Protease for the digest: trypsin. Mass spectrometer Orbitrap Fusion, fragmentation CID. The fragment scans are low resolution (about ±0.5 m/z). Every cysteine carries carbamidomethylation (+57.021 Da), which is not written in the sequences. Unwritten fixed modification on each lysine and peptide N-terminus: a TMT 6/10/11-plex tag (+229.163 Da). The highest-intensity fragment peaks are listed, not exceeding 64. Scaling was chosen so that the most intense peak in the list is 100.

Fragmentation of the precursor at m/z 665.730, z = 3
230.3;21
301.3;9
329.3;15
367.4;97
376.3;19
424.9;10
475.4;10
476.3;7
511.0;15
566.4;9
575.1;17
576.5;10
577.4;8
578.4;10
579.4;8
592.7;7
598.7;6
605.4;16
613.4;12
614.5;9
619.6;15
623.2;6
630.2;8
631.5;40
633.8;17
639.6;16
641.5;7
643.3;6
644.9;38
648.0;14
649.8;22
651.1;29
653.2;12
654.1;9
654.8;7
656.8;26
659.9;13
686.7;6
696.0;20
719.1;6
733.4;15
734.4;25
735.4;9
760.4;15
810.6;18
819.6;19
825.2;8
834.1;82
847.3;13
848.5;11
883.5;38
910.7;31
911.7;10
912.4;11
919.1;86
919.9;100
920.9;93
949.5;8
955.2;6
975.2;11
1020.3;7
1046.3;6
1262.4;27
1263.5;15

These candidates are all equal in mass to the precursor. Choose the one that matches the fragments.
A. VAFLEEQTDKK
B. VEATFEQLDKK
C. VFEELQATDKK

C, that is, VFEELQATDKK.

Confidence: almost certain
Ion assignments: y2^2 = 367.4, y10^2 = 834.1, y7^2 = 631.5, b4 = 734.4, y8^2 = 696.0, y1 = 376.3, b10^2 = 810.6, y6^2 = 575.1, b3 = 605.4, y5^2 = 511.0, y2 = 733.4, b1 = 329.3, y9^2 = 760.4, b5 = 847.3, precursor-18^3 = 659.9, y4^2 = 475.4, a1 = 301.3, b4 M+1 = 735.4, y4 = 949.5, y10-18^2 = 825.2